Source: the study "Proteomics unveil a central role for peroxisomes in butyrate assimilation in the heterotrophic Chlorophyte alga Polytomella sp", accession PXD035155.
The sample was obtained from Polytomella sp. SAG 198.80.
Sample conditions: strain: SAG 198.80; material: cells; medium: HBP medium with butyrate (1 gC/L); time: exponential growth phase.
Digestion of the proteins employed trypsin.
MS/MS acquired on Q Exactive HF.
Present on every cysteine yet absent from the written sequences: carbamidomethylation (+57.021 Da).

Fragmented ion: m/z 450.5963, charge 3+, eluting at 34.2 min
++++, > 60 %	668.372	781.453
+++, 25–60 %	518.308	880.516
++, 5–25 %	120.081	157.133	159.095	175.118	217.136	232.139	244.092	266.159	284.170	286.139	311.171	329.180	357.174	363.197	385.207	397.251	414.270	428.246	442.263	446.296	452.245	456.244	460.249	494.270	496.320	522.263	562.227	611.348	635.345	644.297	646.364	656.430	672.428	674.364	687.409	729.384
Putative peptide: IADGLVIGDVLHK
Probability correct: 99%
Molecular formula: C61H104N16O18
Calculated mass: 1348.7715 Da
Precursor mass error: -3.2 ppm
Cleavages seen: 8 of 12
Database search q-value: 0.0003
Protein: Serpin domain-containing protein (PPAR00522_LOCUS13461, A0A7S0V250)
Location: 305-317
Precursor neutral mass: 1348.767 Da
Stretches of unproven order: I1-G4, H12-K13
Fragment ions:
y2	284.170
y3	397.251
y4	496.320
y5	611.348
y6	668.372
y7	781.453
y8	880.516
b4	357.174
y2-H2O	266.159
b5-H2O	452.245
a2	157.133
a4	329.180
internal-ADG	244.092
internal-DGL	286.139
internal-DGLV	385.207